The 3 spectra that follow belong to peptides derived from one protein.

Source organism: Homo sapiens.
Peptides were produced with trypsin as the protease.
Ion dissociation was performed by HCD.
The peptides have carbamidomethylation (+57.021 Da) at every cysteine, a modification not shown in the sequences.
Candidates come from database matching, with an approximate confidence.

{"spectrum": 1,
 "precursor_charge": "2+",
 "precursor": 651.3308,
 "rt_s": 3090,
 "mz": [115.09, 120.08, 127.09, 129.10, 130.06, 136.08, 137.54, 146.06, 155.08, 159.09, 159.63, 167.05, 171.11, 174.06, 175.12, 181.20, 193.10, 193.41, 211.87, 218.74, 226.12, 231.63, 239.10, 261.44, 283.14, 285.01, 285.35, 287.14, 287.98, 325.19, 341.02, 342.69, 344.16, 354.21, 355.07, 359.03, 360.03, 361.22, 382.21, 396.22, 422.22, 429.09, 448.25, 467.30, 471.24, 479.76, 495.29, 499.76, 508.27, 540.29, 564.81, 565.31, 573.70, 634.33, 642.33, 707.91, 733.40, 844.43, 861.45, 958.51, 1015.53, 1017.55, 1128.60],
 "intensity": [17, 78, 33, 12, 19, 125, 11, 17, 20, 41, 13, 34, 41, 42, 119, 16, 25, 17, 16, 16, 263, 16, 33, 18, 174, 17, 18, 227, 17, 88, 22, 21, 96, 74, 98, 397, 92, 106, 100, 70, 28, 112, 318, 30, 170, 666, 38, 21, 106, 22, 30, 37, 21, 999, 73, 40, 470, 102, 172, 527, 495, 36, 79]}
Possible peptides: {"(ac)-MLGPQVWSSVR": "90%"}
Assignments:
ion	m/z
internal GP-CO	127.09
a1	146.06
internal GP	155.08
imm. W	159.09
internal LG	171.11
b1	174.06
y1	175.12
internal PQ	226.12
internal GPQ	283.14
b2	287.14
internal PQV	325.19
b3	344.16
y3	361.22
internal GPQV	382.21
internal LGPQ	396.22
y7-H2O^2+	422.22
y4	448.25
y8-NH3^2+	471.24
y8^2+	479.76
y9^2+	508.27
y10^2+	564.81
y10^2+ 13C	565.31
y5	634.33
parent-H2O^2+	642.33
y6	733.40
y7-NH3	844.43
y7	861.45
y8	958.51
y9	1015.53

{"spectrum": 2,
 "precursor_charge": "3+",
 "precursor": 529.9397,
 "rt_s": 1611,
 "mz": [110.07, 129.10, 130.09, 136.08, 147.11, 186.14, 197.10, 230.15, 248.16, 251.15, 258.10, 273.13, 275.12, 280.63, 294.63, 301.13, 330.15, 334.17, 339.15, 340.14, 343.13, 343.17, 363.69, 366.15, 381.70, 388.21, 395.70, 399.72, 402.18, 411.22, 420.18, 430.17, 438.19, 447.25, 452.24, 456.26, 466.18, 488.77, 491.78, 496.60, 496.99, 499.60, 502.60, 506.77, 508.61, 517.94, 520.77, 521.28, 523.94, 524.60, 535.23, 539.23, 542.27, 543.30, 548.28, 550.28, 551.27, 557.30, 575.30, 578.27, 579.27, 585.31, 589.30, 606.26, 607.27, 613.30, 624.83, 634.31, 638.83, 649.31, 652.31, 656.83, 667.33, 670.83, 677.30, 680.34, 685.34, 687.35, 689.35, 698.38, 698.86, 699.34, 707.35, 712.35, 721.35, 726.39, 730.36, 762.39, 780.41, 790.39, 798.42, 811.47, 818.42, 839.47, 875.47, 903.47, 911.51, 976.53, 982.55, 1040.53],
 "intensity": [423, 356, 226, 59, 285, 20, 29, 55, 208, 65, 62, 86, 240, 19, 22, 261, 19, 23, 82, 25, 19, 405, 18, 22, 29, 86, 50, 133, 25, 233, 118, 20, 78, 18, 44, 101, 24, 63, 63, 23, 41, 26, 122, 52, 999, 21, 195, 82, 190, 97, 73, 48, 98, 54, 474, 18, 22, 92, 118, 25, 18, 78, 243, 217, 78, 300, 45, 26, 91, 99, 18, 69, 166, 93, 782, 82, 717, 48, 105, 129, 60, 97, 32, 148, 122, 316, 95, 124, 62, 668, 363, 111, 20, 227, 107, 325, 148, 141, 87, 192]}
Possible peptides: {"GRM(ox)SSAALIHHYTK": "99%"}
Assignments:
ion	m/z
imm. H	110.07
y1-H2O	129.10
y1-NH3	130.09
imm. Y	136.08
y1	147.11
a2	186.14
b2-NH3	197.10
y2-H2O	230.15
y2	248.16
internal IH	251.15
internal HY-CO	273.13
internal HH	275.12
b6-H2O^2+	294.63
internal HY	301.13
b7-H2O^2+	330.15
y5-H2O^2+	334.17
b7^2+	339.15
y5^2+	343.17
internal IHH	388.21
b8^2+	395.70
y6^2+	399.72
internal HYT	402.18
y3	411.22
internal HHY	438.19
y7-H2O^2+	447.25
b9^2+	452.24
y7^2+	456.26
y8^2+	491.78
parent-CH4SO^3+	508.61
b10^2+	520.77
parent-H2O^3+	523.94
b5	535.23
internal HHYT	539.23
b6-CH4SO	542.27
y4	548.28
internal IHHY	551.27
a6	578.27
b11^2+	589.30
b6	606.26
b7-CH4SO	613.30
a7	649.31
y5-H2O	667.33
b12^2+	670.83
b7	677.30
y5	685.34
b13-H2O^2+	712.35
b13^2+	721.35
b8-CH4SO	726.39
a8	762.39
y6-H2O	780.41
b8	790.39
y6	798.42
b9-CH4SO	839.47
a9	875.47
b9	903.47
y7	911.51
b10-CH4SO	976.53
y8	982.55
b10	1040.53

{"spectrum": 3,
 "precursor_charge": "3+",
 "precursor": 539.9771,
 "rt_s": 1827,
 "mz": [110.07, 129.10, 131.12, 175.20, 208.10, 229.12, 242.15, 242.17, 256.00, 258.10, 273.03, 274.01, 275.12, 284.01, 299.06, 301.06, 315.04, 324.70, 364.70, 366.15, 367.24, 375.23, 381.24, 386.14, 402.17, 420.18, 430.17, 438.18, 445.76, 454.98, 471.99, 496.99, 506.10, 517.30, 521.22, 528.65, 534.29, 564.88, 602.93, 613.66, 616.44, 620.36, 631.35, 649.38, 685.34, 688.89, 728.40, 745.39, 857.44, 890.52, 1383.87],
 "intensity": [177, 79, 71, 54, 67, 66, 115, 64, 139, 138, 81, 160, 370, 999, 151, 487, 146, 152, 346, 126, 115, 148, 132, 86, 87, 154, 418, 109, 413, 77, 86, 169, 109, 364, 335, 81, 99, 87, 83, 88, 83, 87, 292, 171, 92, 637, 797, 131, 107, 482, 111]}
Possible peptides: {"LQHRLIEPNAAVTR": "99%"}
Assignments:
ion	m/z
imm. H	110.07
b2	242.15
b5^2+	324.70
y7^2+	364.70
y3	375.23
b6^2+	381.24
b7^2+	445.76
y5	517.30
y11^2+	620.36
y6	631.35
y12^2+	688.89
y7	728.40
y8	857.44
b7	890.52

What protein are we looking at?
4-hydroxy-2-oxoglutarate aldolase, mitochondrial (HOGA1, Q86XE5).

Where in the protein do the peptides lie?
MLGPQVWSSVR (1-11), GRMSSAALIHHYTK (143-156), LQHRLIEPNAAVTR (268-281).

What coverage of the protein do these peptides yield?
Residue count: 39 covered of 327 total (12%).